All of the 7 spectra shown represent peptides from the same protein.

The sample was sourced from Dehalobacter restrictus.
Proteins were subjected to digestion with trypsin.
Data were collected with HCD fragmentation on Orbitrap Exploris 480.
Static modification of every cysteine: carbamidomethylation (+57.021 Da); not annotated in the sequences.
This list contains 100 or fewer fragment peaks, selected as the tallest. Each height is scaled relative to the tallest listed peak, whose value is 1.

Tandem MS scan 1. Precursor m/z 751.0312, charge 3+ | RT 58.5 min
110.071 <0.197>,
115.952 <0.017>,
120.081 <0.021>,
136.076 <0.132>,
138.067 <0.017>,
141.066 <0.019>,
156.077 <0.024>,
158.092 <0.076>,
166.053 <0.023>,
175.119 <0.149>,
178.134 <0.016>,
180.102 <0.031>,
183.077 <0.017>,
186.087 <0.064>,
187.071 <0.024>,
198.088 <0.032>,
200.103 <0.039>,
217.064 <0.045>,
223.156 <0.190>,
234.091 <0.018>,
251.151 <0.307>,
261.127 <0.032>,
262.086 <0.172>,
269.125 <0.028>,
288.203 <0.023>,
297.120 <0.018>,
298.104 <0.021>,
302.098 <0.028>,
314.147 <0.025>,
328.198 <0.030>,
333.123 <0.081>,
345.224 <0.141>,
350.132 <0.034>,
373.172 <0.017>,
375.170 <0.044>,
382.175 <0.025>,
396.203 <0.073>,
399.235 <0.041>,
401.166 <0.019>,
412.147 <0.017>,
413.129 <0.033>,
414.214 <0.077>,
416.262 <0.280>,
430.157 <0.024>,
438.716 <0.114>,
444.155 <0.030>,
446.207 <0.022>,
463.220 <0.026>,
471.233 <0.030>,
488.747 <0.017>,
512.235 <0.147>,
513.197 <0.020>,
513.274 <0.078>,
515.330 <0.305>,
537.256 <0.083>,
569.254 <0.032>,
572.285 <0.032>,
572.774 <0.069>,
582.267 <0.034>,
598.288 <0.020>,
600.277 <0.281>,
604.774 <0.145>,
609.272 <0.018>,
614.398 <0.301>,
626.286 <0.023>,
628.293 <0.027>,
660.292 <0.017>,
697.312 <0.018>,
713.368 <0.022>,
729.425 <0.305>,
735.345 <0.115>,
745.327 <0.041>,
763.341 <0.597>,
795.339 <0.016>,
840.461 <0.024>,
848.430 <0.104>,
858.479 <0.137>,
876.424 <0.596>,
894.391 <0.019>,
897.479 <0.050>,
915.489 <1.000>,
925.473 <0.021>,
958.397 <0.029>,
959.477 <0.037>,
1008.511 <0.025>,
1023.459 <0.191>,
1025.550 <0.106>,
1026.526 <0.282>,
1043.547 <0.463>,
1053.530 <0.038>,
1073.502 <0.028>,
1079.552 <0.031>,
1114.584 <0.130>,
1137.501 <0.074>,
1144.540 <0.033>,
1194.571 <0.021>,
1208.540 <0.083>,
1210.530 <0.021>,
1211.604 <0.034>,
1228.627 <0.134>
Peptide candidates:
  HLYGEYLM(+15.99)NAQGEDVVAGIR: 99%
Labelled peaks:
- 110.071: imm H
- 136.076: imm Y
- 158.092: y1-NH3
- 175.119: y1
- 186.087: int NA
- 187.071: int GE
- 200.103: int AQ
- 223.156: a2
- 234.091: int M(+15.99)N-CO
- 251.151: b2
- 261.127: int LM(+15.99)
- 262.086: int M(+15.99)N
- 288.203: y2
- 302.098: int GED
- 314.147: int NAQ
- 328.198: y3-NH3
- 333.123: int M(+15.99)NA
- 345.224: y3
- 350.132: int YGE
- 373.172: b6-H2O^2
- 375.170: int LM(+15.99)N
- 382.175: b6^2
- 396.203: b3-H2O
- 399.235: y4-NH3
- 401.166: int GEDV
- 414.214: b3
- 416.262: y4
- 430.157: int QGED
- 438.716: b7^2
- 446.207: int LM(+15.99)NA
- 463.220: int LYGE
- 471.233: b4
- 512.235: b8^2
- 513.197: int YGEY
- 513.274: y10-H2O^2
- 515.330: y5
- 569.254: b9^2
- 572.285: a5
- 582.267: b5-H2O
- 600.277: b5
- 604.774: b10^2
- 614.398: y6
- 660.292: b11-NH3^2
- 697.312: b12^2
- 729.425: y7
- 735.345: a6
- 745.327: b6-H2O
- 763.341: b6
- 840.461: y8-H2O
- 848.430: a7
- 876.424: b7
- 897.479: y9-H2O
- 915.489: y9
- 1023.459: b8
- 1026.526: y10-NH3
- 1043.547: y10
- 1073.502: b9-CH4SO
- 1114.584: y11
- 1137.501: b9
- 1144.540: b10-CH4SO
- 1208.540: b10
- 1211.604: y12-NH3
- 1228.627: y12

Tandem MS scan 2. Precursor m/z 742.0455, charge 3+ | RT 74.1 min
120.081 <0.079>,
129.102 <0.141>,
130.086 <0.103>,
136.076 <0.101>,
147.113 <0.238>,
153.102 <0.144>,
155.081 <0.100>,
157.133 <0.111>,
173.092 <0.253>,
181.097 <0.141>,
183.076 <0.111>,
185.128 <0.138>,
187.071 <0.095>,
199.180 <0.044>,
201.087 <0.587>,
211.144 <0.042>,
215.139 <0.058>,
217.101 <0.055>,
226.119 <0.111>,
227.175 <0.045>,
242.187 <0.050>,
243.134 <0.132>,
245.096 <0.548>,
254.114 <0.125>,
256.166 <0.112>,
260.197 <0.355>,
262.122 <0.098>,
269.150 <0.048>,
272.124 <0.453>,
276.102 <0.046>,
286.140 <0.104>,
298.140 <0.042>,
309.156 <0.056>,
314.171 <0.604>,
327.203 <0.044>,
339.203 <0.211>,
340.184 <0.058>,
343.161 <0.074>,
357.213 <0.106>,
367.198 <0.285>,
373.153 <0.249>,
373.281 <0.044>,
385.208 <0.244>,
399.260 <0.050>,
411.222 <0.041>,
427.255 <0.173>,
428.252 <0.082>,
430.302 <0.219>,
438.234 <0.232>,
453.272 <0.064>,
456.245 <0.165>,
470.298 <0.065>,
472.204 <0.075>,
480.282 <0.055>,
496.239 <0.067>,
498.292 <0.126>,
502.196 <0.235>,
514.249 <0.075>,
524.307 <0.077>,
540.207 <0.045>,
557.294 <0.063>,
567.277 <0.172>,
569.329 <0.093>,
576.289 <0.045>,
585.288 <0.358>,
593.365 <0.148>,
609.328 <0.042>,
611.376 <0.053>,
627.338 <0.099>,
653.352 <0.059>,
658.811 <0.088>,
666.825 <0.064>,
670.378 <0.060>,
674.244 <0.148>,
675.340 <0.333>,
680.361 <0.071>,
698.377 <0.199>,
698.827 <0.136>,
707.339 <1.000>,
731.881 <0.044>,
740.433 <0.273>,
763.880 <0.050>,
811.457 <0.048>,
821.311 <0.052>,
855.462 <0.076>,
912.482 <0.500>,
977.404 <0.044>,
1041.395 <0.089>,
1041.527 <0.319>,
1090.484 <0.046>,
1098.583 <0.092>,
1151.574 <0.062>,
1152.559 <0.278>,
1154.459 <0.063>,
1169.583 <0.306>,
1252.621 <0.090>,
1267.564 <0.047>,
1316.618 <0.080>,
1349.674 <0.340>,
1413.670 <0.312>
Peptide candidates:
  EAALAELLPM(+15.99)QEGDFYGILK: 99%
Labelled peaks:
- 120.081: imm F
- 129.102: y1-H2O
- 130.086: y1-NH3
- 136.076: imm Y
- 147.113: y1
- 157.133: int AL-CO
- 173.092: a2
- 183.076: b2-H2O
- 185.128: int AL
- 187.071: int EG
- 199.180: int LL-CO
- 201.087: b2
- 211.144: int LP
- 215.139: int EL-CO
- 217.101: int PM(+15.99)-CO
- 227.175: int LL
- 242.187: y2-H2O
- 243.134: int EL
- 245.096: int PM(+15.99)
- 254.114: b3-H2O
- 256.166: int AAL
- 260.197: y2
- 272.124: b3
- 276.102: int M(+15.99)Q
- 314.171: int LAE
- 327.203: int AALA
- 357.213: a4
- 367.198: b4-H2O
- 373.153: int PM(+15.99)Q
- 373.281: y3
- 385.208: b4
- 427.255: int LAEL
- 428.252: a5
- 430.302: y4
- 438.234: b5-H2O
- 453.272: int ELLP
- 456.245: b5
- 502.196: int PM(+15.99)QE
- 557.294: a6
- 567.277: b6-H2O
- 576.289: y10-H2O^2
- 585.288: b6
- 593.365: y5
- 658.811: y11^2
- 670.378: a7
- 674.244: int PM(+15.99)QEGD
- 675.340: y12-CH4SO^2
- 680.361: b7-H2O
- 698.377: b7
- 698.827: y12-NH3^2
- 707.339: y12^2
- 731.881: y13-CH4SO^2
- 740.433: y6
- 763.880: y13^2
- 811.457: b8
- 855.462: y7
- 912.482: y8
- 1041.527: y9
- 1151.574: y10-H2O
- 1152.559: y10-NH3
- 1169.583: y10
- 1252.621: y11-CH4SO
- 1316.618: y11
- 1349.674: y12-CH4SO
- 1413.670: y12

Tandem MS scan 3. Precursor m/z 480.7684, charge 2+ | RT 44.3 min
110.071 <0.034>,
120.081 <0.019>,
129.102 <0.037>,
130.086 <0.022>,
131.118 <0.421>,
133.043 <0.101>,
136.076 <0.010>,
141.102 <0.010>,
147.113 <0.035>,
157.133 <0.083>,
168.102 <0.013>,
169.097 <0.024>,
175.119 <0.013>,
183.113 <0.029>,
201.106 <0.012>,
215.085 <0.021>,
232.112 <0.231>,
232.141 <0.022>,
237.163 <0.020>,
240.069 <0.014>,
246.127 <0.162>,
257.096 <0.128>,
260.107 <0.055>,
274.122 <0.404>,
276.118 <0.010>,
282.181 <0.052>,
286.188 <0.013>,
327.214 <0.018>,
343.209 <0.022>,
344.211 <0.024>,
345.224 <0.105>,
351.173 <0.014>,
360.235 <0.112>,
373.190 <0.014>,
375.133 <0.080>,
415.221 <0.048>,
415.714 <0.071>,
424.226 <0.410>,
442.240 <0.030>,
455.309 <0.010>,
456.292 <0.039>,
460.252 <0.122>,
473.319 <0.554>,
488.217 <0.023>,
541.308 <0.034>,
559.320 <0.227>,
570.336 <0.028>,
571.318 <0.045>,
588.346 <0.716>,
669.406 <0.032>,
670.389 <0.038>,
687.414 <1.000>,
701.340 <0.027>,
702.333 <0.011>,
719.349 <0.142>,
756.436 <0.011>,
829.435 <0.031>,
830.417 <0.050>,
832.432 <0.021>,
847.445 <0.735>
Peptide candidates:
  ICVDLGRK: 99%
Labelled peaks:
- 129.102: y1-H2O
- 130.086: y1-NH3
- 133.043: imm C(cam)
- 147.113: y1
- 232.112: int CV-CO
- 237.163: y4^2
- 246.127: a2
- 260.107: int CV
- 274.122: b2
- 286.188: y2-NH3
- 327.214: int LGR
- 343.209: y3-NH3
- 344.211: y6^2
- 360.235: y3
- 373.190: b3
- 375.133: int CVD
- 415.221: y7-H2O^2
- 415.714: y7-NH3^2
- 424.226: y7^2
- 442.240: int DLGR
- 455.309: y4-H2O
- 456.292: y4-NH3
- 473.319: y4
- 488.217: b4
- 570.336: y5-H2O
- 571.318: y5-NH3
- 588.346: y5
- 669.406: y6-H2O
- 670.389: y6-NH3
- 687.414: y6
- 829.435: y7-H2O
- 830.417: y7-NH3
- 847.445: y7

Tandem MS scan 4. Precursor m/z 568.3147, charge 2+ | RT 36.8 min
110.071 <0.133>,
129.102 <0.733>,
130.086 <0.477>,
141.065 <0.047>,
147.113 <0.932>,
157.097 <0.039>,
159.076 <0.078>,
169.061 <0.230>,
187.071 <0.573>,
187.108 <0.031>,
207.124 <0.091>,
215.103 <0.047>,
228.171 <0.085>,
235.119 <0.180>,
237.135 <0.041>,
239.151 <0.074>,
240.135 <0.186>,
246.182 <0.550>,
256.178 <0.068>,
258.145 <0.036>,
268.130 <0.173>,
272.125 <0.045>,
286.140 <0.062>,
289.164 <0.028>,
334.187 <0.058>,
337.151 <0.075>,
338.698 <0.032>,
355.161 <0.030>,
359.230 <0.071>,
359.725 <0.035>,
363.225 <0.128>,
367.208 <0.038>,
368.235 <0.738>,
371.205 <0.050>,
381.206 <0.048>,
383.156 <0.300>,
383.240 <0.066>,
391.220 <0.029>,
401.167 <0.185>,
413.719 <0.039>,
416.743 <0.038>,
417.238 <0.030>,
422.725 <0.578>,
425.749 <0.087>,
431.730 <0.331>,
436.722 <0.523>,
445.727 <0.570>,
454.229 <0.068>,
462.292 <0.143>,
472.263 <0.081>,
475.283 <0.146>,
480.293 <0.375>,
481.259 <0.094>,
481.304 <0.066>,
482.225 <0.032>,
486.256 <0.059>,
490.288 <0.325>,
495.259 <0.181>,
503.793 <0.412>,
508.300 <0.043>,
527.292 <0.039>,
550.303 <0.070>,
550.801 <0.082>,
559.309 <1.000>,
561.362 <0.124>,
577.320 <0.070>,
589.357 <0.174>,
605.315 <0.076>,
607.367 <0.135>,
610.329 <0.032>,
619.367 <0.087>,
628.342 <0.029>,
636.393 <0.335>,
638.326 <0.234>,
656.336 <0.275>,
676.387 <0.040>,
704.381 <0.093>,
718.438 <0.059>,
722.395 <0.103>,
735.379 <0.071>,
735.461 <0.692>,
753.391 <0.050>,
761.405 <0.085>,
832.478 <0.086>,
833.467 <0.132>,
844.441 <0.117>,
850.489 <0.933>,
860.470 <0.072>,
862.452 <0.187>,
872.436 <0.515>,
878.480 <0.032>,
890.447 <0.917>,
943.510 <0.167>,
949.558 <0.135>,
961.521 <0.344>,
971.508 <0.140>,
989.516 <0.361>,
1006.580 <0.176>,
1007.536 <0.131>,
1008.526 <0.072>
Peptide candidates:
  EGVDVRPHVK: 99%
Labelled peaks:
- 110.071: imm H
- 129.102: y1-H2O
- 130.086: y1-NH3
- 147.113: y1
- 157.097: int GV
- 159.076: a2
- 169.061: b2-H2O
- 187.071: b2
- 187.108: int VD-CO
- 207.124: int PH-CO
- 215.103: int VD
- 228.171: y2-H2O
- 235.119: int PH
- 237.135: int HV
- 246.182: y2
- 256.178: int VR
- 258.145: a3
- 268.130: b3-H2O
- 272.125: int GVD
- 286.140: b3
- 334.187: int PHV
- 359.725: y6-NH3^2
- 368.235: y6^2
- 371.205: int DVR
- 383.156: b4-H2O
- 383.240: y3
- 391.220: int RPH
- 401.167: b4
- 416.743: y7-H2O^2
- 417.238: y7-NH3^2
- 425.749: y7^2
- 436.722: b8-H2O^2
- 445.727: b8^2
- 475.283: y8^2
- 480.293: y4
- 482.225: b5-H2O
- 486.256: b9-H2O^2
- 490.288: int VRPH
- 495.259: b9^2
- 503.793: y9^2
- 559.309: p-H2O^2
- 619.367: y5-NH3
- 628.342: a6
- 636.393: y5
- 638.326: b6-H2O
- 656.336: b6
- 718.438: y6-NH3
- 735.379: b7-H2O
- 735.461: y6
- 753.391: b7
- 832.478: y7-H2O
- 833.467: y7-NH3
- 850.489: y7
- 862.452: a8
- 872.436: b8-H2O
- 890.447: b8
- 949.558: y8
- 961.521: a9
- 971.508: b9-H2O
- 989.516: b9
- 1006.580: y9

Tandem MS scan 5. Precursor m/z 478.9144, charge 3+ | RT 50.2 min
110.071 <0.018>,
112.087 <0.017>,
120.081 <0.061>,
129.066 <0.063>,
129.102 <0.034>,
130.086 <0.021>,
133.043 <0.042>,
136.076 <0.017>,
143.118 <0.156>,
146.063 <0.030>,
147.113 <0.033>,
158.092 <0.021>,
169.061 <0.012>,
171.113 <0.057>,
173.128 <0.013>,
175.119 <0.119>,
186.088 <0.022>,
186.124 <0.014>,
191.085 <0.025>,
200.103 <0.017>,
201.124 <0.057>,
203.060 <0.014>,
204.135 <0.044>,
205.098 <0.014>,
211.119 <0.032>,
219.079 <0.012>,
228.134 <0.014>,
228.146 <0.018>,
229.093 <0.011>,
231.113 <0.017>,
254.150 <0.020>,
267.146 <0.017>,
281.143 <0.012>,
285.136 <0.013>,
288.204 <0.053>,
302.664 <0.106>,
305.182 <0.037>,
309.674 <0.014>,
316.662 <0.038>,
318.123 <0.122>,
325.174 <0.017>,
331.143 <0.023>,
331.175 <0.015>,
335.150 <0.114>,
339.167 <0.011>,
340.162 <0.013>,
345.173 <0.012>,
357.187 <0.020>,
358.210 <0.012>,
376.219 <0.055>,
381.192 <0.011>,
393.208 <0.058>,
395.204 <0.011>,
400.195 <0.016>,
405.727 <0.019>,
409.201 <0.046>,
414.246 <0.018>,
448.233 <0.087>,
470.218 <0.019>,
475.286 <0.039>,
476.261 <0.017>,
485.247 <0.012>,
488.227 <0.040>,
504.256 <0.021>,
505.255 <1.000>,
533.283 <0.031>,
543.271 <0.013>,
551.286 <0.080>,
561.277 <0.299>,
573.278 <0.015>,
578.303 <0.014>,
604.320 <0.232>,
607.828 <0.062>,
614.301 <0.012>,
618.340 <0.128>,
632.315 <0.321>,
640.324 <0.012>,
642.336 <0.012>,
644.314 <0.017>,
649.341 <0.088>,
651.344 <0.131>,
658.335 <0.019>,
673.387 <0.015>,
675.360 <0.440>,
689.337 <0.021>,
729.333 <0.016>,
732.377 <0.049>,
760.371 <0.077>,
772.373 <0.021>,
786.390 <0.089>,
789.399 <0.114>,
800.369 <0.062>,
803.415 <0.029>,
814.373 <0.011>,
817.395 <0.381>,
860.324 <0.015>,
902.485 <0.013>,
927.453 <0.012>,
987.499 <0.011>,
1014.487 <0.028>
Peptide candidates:
  AREFGAQGIGLCR: 99%
Labelled peaks:
- 112.087: imm R-NH3
- 120.081: imm F
- 129.066: int GA
- 133.043: imm C(cam)
- 143.118: int GI-CO
- 158.092: y1-NH3
- 171.113: int GI
- 175.119: y1
- 186.088: int QG
- 200.103: int AQ
- 205.098: int FG
- 211.119: b2-NH3
- 228.134: int GIG
- 228.146: b2
- 281.143: b5^2
- 309.674: y5^2
- 316.662: b6^2
- 318.123: y2-NH3
- 331.143: int GLC
- 335.150: y2
- 340.162: b3-NH3
- 357.187: b3
- 400.195: b8-H2O^2
- 409.201: b8^2
- 448.233: y3
- 476.261: a4
- 485.247: b10-H2O^2
- 488.227: y4-NH3
- 504.256: b4
- 505.255: y4
- 533.283: a5
- 543.271: b5-H2O
- 561.277: b5
- 604.320: a6
- 614.301: b6-H2O
- 618.340: y5
- 632.315: b6
- 658.335: y6-NH3
- 675.360: y6
- 732.377: a7
- 760.371: b7
- 786.390: y7-NH3
- 789.399: a8
- 800.369: b8-NH3
- 803.415: y7
- 817.395: b8
- 987.499: b10

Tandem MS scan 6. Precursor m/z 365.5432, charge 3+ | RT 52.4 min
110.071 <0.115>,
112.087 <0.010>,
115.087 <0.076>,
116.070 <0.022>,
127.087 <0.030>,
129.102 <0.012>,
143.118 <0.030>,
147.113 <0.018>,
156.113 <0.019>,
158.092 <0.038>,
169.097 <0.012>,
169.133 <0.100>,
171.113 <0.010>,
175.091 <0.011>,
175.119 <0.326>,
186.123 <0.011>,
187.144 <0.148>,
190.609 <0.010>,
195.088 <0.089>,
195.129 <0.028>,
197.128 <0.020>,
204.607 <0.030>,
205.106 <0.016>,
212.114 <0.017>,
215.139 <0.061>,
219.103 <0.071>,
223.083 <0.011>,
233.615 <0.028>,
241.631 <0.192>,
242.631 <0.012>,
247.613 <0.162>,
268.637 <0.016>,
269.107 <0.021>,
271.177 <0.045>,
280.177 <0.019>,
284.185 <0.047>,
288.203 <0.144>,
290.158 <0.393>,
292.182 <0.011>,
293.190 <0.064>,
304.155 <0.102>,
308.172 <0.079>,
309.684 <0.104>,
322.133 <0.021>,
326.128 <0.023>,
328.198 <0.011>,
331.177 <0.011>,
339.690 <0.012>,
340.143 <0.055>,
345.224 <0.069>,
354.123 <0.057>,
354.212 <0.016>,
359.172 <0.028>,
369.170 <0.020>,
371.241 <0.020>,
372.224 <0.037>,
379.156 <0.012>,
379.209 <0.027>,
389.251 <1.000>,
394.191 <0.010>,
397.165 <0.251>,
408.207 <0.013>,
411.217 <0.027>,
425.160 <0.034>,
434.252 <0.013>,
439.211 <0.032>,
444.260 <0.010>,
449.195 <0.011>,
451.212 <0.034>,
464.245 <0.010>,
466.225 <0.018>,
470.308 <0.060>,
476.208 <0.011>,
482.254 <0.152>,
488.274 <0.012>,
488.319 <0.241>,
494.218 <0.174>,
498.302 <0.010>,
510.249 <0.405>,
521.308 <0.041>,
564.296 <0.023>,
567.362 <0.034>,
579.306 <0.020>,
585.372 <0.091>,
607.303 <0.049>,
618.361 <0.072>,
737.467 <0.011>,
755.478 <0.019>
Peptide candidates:
  AMHGLPVTIR: 99%
Labelled peaks:
- 110.071: imm H
- 112.087: imm R-NH3
- 143.118: int GL-CO
- 158.092: y1-NH3
- 169.133: int PV-CO
- 171.113: int GL
- 175.091: a2
- 175.119: y1
- 186.123: y3-H2O^2
- 187.144: int TI-CO
- 195.088: int HG
- 195.129: y3^2
- 197.128: int PV
- 215.139: int TI
- 269.107: int MH
- 271.177: y2-NH3
- 284.185: y5-H2O^2
- 288.203: y2
- 293.190: y5^2
- 304.155: b6^2
- 308.172: int HGL
- 322.133: b3-H2O
- 326.128: int MHG
- 340.143: b3
- 369.170: a4
- 371.241: y3-H2O
- 372.224: y3-NH3
- 379.156: b4-H2O
- 389.251: y3
- 397.165: b4
- 439.211: int MHGL
- 470.308: y4-H2O
- 482.254: a5
- 488.319: y4
- 510.249: b5
- 567.362: y5-H2O
- 579.306: a6
- 585.372: y5
- 607.303: b6
- 737.467: y7-H2O
- 755.478: y7

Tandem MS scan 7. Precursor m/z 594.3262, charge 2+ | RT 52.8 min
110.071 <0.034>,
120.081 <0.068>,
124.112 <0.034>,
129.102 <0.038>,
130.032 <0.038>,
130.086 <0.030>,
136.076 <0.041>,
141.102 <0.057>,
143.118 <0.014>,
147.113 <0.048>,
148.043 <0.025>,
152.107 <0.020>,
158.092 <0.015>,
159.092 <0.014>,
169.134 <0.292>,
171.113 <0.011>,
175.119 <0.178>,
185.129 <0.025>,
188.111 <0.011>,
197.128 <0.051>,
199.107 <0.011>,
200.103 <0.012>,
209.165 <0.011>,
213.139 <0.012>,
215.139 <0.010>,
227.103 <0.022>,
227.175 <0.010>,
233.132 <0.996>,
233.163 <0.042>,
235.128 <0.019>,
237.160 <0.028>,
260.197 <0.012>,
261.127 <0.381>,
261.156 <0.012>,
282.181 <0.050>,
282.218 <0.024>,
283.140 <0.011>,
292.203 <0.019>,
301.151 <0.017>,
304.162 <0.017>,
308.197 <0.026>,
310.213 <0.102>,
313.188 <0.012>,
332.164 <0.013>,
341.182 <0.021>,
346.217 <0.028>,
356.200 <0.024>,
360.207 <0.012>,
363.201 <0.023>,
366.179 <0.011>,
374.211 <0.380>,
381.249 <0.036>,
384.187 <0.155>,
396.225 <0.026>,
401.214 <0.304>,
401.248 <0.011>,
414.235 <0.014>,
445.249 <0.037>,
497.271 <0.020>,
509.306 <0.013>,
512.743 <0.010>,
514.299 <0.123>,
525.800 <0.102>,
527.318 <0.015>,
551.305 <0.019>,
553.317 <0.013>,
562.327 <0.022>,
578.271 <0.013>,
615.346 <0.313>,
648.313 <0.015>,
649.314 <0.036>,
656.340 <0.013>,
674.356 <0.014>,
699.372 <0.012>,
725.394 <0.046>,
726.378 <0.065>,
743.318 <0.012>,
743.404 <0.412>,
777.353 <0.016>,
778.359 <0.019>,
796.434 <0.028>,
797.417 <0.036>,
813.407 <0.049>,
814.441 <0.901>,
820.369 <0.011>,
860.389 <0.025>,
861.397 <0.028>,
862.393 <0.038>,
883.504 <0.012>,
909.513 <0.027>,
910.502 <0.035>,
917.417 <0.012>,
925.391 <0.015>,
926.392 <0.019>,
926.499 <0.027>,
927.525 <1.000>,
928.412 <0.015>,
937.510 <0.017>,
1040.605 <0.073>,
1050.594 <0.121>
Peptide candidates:
  M(+15.99)ILAQTLPER: 99%
Labelled peaks:
- 158.092: y1-NH3
- 175.119: y1
- 185.129: int LA
- 197.128: b2-CH4SO
- 199.107: int PE-CO
- 200.103: int AQ
- 215.139: int TL
- 227.103: int PE
- 227.175: int IL
- 233.132: a2
- 261.127: b2
- 283.140: int AQT-H2O
- 301.151: int AQT
- 304.162: y2
- 310.213: b3-CH4SO
- 313.188: int LAQ
- 346.217: a3
- 356.200: b3-H2O
- 363.201: y6-H2O^2
- 374.211: b3
- 381.249: b4-CH4SO
- 384.187: y3-NH3
- 401.214: y3
- 414.235: int LAQT
- 445.249: b4
- 497.271: y4-NH3
- 509.306: b5-CH4SO
- 514.299: y4
- 562.327: p-CH4SO^2
- 615.346: y5
- 656.340: b6-H2O
- 674.356: b6
- 725.394: y6-H2O
- 726.378: y6-NH3
- 743.404: y6
- 796.434: y7-H2O
- 797.417: y7-NH3
- 814.441: y7
- 909.513: y8-H2O
- 910.502: y8-NH3
- 927.525: y8
- 1040.605: y9

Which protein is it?
Pyruvate, phosphate dikinase (GQ588_03370, A0A857DGC1).

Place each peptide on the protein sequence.
HLYGEYLMNAQGEDVVAGIR (268-287), AREFGAQGIGLCR (548-560), MILAQTLPER (577-586), EAALAELLPMQEGDFYGILK (587-606), AMHGLPVTIR (607-616), EGVDVRPHVK (706-715), ICVDLGRK (826-833).

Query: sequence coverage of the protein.
The peptides cover 91 of the 887 residues, i.e. 10%.